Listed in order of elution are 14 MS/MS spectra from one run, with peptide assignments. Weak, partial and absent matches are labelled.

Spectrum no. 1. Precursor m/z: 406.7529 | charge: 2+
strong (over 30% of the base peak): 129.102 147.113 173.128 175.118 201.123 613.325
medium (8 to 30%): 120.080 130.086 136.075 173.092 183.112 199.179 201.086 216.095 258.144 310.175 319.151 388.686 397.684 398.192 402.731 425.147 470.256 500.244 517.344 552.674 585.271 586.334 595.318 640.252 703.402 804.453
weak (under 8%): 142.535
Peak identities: none made
Assignment: no confident match
Neutral mass: 811.491 Da

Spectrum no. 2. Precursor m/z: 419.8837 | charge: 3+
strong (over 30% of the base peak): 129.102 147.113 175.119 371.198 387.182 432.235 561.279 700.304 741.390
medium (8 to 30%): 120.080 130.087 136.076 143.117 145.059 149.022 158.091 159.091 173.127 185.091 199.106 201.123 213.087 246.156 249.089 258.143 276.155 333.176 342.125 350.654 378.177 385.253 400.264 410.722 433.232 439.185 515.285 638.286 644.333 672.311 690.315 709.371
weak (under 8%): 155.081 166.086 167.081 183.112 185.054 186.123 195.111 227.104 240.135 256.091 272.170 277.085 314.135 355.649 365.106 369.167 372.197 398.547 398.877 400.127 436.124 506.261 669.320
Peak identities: none made
Assignment: none found
Neutral mass: 1256.629 Da

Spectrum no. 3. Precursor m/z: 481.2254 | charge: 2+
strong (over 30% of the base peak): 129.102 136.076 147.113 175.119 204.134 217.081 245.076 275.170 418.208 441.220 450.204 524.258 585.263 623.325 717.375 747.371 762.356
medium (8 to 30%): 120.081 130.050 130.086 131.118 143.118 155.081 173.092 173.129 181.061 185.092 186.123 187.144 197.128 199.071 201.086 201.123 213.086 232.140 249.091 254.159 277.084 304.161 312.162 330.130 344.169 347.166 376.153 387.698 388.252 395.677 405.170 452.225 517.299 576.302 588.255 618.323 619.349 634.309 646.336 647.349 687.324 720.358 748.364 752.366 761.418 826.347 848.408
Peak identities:
147.113 → y1
204.134 → y2
275.170 → y3
388.252 → y4
517.299 → y5
646.336 → y6
717.375 → y7
245.076 → b2
129.102 → y1-H2O
130.086 → y1-NH3
186.123 → y2-H2O
217.081 → a2
330.130 → int. EAE
Assignment: DEAEEIAGK
Match confidence: confident
PTMs: none
Chemical formula: C39H64N10O18
Neutral mass: 960.436 Da

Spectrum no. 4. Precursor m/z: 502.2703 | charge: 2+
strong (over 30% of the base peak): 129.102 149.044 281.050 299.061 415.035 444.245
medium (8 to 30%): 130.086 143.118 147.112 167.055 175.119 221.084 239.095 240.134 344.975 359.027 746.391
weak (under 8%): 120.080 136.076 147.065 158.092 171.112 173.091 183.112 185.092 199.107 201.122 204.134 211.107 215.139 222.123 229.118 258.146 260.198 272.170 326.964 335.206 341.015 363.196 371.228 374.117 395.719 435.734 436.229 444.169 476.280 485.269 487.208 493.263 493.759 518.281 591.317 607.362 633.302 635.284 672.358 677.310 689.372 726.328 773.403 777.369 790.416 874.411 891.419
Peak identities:
147.112 → y1
260.198 → y2
518.281 → y4
633.302 → y5
746.391 → y6
258.146 → b2
371.228 → b3
129.102 → y1-H2O
130.086 → y1-NH3
240.134 → b2-H2O
726.328 → b6-H2O
493.263 → p-H2O^2
493.759 → p-NH3^2
Assignment: EKLDEELK
Match confidence: leaning
Neutral mass: 1002.526 Da

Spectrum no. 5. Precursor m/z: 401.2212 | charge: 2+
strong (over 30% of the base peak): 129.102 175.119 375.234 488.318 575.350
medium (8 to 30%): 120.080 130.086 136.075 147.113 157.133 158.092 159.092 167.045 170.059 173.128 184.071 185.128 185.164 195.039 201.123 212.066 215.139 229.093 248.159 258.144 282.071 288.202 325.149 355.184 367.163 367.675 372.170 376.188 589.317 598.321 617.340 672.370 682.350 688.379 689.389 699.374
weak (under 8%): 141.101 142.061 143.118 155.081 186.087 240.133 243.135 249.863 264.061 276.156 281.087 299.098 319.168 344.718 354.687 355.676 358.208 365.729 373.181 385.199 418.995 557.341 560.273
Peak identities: none made
Assignment: no reliable match
Neutral mass: 800.428 Da

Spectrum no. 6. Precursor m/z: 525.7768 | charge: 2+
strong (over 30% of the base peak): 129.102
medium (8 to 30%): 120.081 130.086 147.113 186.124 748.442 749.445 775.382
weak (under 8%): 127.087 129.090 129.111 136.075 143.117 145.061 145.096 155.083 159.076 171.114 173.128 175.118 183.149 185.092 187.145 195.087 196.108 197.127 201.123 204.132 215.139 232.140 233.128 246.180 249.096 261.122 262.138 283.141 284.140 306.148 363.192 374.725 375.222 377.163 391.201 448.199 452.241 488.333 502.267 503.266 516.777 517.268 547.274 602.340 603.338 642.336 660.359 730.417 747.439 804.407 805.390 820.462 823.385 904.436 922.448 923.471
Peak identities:
147.113 → y1
262.138 → y2
377.163 → y3
448.199 → y4
547.274 → y5
660.359 → y6
775.382 → y7
452.241 → y8^2
391.201 → b3
904.436 → b8
129.102 → y1-H2O
130.086 → y1-NH3
642.336 → y6-H2O
516.777 → p-H2O^2
517.268 → p-NH3^2
120.081 → imm. F
Assignment: FKDLVADDK
Match confidence: confident
PTMs: none
Chemical formula: C47H75N11O16
Neutral mass: 1049.539 Da

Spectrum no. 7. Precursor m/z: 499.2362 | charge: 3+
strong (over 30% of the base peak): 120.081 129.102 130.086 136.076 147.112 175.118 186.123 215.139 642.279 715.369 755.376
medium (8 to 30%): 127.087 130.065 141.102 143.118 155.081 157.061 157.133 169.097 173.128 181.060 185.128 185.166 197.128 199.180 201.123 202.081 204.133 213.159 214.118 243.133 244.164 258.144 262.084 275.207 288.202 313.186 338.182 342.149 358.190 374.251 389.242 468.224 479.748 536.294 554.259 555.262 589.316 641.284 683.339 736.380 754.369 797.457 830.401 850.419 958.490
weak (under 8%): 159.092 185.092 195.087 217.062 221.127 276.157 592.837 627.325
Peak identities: none made
Assignment: none found
Neutral mass: 1494.687 Da
Several fragments fit a peptide of similar m/z: NVVLIKDPEDARK, 3+, precursor 499.62. Ions: y1 147.112, b2 214.118, b3 313.186, y3 374.251, y6 715.369, y7 830.401, y8 958.490

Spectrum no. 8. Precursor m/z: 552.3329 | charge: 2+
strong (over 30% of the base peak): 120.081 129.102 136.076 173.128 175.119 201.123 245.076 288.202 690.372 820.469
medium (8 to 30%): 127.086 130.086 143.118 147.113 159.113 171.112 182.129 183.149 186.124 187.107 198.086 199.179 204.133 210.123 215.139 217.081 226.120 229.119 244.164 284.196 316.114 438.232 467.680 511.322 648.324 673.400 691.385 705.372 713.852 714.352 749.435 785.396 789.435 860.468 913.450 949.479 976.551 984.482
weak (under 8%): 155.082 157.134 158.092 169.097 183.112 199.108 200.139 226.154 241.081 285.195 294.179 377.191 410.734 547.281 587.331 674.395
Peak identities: none made
Assignment: unidentified
Neutral mass: 1102.651 Da

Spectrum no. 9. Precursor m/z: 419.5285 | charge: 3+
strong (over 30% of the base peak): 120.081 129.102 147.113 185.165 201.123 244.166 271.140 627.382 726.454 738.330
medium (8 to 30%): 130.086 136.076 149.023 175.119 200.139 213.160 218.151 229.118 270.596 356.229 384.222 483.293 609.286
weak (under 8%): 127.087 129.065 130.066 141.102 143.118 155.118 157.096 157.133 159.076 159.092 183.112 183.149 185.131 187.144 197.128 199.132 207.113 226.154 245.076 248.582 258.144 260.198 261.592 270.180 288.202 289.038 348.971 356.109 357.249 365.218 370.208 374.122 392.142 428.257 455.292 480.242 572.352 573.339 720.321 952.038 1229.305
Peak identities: none made
Assignment: no reliable match
Neutral mass: 1255.564 Da
Several fragments fit a peptide of similar m/z: IVGVNIPK, 2+, precursor 420.27. Ions: y1 147.113, b2 213.160, y2 244.166, b3 270.180, y3 357.249, b5 483.293, y6 627.382, y7 726.454

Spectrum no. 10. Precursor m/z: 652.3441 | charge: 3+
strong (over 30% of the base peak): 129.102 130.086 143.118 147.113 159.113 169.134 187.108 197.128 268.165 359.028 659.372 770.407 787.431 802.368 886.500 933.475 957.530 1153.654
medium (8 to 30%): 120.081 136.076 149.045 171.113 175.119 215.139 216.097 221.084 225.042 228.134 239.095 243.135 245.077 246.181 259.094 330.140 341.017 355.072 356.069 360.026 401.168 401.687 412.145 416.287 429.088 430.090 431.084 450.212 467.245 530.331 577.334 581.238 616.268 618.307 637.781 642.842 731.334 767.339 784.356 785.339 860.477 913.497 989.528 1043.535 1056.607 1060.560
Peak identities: none made
Assignment: no reliable match
Neutral mass: 1954.010 Da

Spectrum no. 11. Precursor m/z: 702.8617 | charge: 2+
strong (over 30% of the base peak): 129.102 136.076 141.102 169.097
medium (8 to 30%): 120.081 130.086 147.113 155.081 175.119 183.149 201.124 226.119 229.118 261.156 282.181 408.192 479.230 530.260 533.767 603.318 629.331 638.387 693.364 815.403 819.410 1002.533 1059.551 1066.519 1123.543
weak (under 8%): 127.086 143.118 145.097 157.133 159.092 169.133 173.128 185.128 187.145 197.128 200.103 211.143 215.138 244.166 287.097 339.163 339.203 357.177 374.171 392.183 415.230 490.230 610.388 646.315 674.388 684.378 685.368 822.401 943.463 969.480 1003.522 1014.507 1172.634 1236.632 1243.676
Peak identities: none made
Assignment: no reliable match
Neutral mass: 1403.709 Da

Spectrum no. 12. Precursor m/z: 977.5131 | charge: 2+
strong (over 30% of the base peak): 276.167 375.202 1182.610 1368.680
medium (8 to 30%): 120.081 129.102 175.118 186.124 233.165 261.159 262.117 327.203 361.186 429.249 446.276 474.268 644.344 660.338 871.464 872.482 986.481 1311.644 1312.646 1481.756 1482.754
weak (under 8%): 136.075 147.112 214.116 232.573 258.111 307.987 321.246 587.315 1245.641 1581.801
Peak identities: none made
Assignment: none found
Neutral mass: 1953.012 Da

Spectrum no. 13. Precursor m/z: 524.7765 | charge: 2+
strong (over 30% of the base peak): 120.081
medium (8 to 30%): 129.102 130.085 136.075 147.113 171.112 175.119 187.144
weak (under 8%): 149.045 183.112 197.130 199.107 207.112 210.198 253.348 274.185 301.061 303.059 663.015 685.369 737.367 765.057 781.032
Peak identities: none made
Assignment: unidentified
Neutral mass: 1047.538 Da

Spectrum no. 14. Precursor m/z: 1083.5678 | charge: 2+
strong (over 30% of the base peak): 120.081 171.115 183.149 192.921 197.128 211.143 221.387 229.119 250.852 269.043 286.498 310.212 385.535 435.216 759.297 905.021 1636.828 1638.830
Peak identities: none made
Assignment: no peptide assigned
Neutral mass: 2165.121 Da

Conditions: Sampled organism(s): Arabidopsis thaliana. Cleavage enzyme: trypsin. How were the spectra acquired? On Orbitrap Exploris 480, using HCD.